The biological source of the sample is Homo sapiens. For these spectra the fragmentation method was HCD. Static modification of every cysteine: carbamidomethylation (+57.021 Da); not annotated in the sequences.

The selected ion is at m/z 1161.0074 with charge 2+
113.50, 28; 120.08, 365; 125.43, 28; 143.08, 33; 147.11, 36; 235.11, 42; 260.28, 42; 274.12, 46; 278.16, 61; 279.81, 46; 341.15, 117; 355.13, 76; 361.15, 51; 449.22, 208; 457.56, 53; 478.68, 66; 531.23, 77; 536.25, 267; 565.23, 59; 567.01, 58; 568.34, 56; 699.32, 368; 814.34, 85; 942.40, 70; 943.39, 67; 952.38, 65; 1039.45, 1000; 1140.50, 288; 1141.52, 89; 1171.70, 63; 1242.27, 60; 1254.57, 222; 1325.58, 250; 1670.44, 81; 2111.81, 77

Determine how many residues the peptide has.
The peptide is 22 residues long.

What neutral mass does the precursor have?
It comes to 2320.000 Da, via (m/z − 1.00728) × 2.

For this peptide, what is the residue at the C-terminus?
Residue: lysine (K).

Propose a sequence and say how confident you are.
SGFSTSDNSIANTPQDYSGNMK [0.99]

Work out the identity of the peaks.
imm F at 120.08, y1 at 147.11, int(FS) at 235.11, b3-18 at 274.12, y2 at 278.16, int(PQD) at 341.15, b4-18 at 361.15, y4 at 449.22, y5 at 536.25, y6 at 699.32, y7 at 814.34, y8 at 942.40, y9 at 1039.45, y10 at 1140.50, y12 at 1325.58

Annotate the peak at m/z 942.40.
The ion at m/z 942.40 is y8, corresponding to the last 8 residues (QDYSGNMK), charge 1+.